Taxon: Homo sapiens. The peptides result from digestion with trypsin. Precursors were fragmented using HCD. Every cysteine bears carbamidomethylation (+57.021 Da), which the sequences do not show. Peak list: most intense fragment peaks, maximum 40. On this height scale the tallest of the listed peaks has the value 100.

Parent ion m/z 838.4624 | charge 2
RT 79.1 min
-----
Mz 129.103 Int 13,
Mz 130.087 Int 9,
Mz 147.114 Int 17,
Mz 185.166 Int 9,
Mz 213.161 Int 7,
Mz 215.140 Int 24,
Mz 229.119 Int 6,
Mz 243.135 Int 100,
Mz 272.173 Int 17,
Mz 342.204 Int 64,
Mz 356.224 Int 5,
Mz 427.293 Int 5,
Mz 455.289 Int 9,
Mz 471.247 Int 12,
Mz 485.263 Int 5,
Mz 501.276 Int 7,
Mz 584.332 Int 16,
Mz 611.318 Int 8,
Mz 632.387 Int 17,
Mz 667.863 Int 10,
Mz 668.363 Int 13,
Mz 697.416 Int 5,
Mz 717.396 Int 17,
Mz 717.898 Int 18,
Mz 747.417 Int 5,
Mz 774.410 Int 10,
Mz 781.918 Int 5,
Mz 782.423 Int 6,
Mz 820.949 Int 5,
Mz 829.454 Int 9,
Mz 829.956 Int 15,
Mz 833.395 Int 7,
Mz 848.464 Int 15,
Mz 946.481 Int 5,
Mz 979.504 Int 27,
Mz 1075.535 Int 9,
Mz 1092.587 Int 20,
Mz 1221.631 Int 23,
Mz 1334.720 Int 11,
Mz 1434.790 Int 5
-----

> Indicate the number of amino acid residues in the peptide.
15 residues in total.

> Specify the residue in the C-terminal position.
Lysine, i.e. K.

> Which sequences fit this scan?
IEVIEIMTDRGSGKK
Posterior probability: 0.99

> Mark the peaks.
129.10 = y1-H2O; 130.09 = y1-NH3; 147.11 = y1; 185.17 = VI-CO internal; 213.16 = VI internal; 215.14 = a2; 229.12 = EV internal; 243.14 = b2; 342.20 = b3; 427.29 = a4; 455.29 = b4; 471.25 = EVIE internal; 584.33 = b5; 611.32 = y11^2; 632.39 = y6; 667.86 = y12^2; 668.36 = y12^2+i; 697.42 = b6; 717.40 = y13^2; 717.90 = y13^2+i; 747.42 = y7; 781.92 = y14^2; 782.42 = y14^2+i; 829.45 = precursor-H2O^2; 829.96 = precursor-H2O^2+i; 848.46 = y8; 979.50 = y9; 1092.59 = y10; 1221.63 = y11; 1334.72 = y12

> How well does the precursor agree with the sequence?
Calculation gives m/z 838.4560, hence an error of +7.6 ppm.